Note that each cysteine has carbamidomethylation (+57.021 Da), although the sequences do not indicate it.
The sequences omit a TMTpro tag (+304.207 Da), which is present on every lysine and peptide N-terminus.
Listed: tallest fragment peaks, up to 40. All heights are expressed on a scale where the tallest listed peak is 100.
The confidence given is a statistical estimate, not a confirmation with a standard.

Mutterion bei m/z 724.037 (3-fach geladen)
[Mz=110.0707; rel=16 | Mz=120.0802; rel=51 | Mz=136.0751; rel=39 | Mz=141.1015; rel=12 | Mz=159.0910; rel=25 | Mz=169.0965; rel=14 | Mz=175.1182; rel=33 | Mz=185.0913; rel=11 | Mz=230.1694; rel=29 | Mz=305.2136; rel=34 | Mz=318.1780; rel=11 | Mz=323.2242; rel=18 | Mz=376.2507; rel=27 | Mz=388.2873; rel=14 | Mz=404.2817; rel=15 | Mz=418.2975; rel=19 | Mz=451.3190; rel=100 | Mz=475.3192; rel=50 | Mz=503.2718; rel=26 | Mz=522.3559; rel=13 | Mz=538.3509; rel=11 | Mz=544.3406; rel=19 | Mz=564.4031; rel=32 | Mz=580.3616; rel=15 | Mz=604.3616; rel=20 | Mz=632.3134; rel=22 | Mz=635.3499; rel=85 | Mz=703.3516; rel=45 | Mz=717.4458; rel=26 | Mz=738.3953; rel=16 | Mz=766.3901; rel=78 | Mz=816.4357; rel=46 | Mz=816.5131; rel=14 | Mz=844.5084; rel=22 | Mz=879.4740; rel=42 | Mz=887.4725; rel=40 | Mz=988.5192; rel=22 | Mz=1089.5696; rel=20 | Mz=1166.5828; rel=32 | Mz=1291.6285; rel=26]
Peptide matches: {"AVCMLSN(+0.98)TTAIAEAWAR": 0.98}
PTMs: deamidation on N7
Elemental formula: C87[13C]7H153N23[15N]2O29S2
Calculated monoisotopic mass: 2169.0883 Da
Matched intensity: 54%
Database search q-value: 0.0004
Neutral mass: 2169.089 Da
Residues the ladder does not order: S6-N7, A14-A16
Explained peaks: 159.09 (immonium W); 175.12 (y_1+); 305.21 (tag ion); 376.25 (b_1+); 475.32 (b_2+); 503.27 (y_4+); 632.31 (y_5+); 635.35 (b_3+); 703.35 (y_6+); 738.40 (a_4+); 766.39 (b_4+); 816.44 (y_7+); 879.47 (b_5+); 887.47 (y_8+); 988.52 (y_9+); 1089.57 (y_10+); 1291.63 (y_12+)

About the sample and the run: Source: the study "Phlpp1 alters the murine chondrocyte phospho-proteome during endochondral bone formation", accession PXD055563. This one is from Mus musculus. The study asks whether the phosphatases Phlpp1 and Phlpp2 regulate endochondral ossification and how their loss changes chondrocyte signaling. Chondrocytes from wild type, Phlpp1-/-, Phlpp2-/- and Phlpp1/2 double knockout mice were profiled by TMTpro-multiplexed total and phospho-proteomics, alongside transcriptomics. Experimental condition: material: chondrocytes; extract: total protein (unenriched); fraction: 09. The digestion used trypsin. Spectra were acquired on Orbitrap Fusion Lumos.